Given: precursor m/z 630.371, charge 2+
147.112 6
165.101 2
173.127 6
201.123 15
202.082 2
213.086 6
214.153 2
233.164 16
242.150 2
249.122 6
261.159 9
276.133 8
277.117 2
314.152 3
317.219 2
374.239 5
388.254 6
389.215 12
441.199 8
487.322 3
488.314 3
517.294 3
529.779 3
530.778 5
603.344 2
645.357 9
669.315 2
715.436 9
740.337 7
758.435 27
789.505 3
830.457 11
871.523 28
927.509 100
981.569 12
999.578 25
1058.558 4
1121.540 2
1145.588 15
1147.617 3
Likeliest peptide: IIQFIQEQLK (confidence 90%)
Mods: none | Chemical formula: C59H98N14O16 | Theoretical neutral mass: 1258.7285 Da | Backbone bonds with an ion: 5 of 9 | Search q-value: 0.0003 | Protein: von Willebrand factor A domain-containing protein 3B (VWA3B, Q502W6) | Residues: 530-539 | Protein's organism: Homo sapiens | Precursor neutral mass: 1258.727 Da
Peak assignments: y1+ 147.112, y3+ 388.254, y4+ 517.294, y5+ 645.357, y6+ 758.435

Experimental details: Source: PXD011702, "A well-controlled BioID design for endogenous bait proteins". Sample origin: Homo sapiens. The sample: strain: HCT116; material: cells; treatment: doxorubicin and biotin; dose: doxorubicin 1 µM; biotin 50 µM; time: 24 h; medium: McCoy's 5A with dialyzed FBS; extract: streptavidin enrichment of biotinylated proteins. The proteins underwent trypsin digestion. Mass spectrometer used: Q Exactive. These are deconvoluted peaks, so an ion of higher charge, the precursor included, can appear at its 1+ m/z.